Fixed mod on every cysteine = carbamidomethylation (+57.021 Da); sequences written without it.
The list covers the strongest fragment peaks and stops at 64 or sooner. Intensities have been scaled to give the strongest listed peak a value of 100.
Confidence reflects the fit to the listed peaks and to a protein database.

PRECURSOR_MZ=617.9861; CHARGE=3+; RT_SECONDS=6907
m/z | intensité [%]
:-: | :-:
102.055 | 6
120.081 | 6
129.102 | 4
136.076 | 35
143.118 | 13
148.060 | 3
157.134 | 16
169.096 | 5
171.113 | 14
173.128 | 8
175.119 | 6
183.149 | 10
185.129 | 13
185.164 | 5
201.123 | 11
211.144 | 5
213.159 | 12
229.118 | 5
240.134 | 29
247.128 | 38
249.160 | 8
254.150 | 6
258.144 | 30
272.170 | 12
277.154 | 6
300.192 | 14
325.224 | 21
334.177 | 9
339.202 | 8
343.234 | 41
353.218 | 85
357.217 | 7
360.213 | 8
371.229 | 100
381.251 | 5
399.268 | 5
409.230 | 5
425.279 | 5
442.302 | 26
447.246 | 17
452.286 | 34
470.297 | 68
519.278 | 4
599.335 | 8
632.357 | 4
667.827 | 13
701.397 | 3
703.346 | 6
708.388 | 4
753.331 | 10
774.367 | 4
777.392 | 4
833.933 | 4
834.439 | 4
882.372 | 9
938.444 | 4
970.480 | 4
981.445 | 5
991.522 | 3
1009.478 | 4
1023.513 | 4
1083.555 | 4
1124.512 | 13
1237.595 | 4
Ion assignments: 175.119 -> y1 +R; 272.170 -> y2 +P; 409.230 -> y3 +H; 708.388 -> y5 +LW; 938.444 -> y7 +DD; 1009.478 -> y8 +A; 1124.512 -> y9 +D; 1237.595 -> y10 +I; 667.827 -> y11(2+) +P; 703.346 -> y12(2+) +A; 171.113 -> b2 +GL; 334.177 -> b3 +Y; 143.118 -> a2; 136.076 -> imm Y
Best match: GLYIAPIDADDLWHPR
Probability correct: 0.99
Modified residues: none; Formula: C86H126N22O24; Explained intensity: 16%; Measured neutral mass: 1850.936 Da

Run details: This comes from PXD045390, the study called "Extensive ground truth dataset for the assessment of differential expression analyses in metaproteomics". FASP (pure cultures, matrix 1) or S-Trap (matrices 2, 3) lysis and tryptic digestion, C18 desalting; peptides mixed at defined ratios; 1 µg on 75 cm C18 nanoLC, 140 min gradient, Orbitrap Exploris 480 DDA top15. Protein cleavage by trypsin. Tandem mass spectra were obtained on Orbitrap Exploris 480 by means of HCD fragmentation.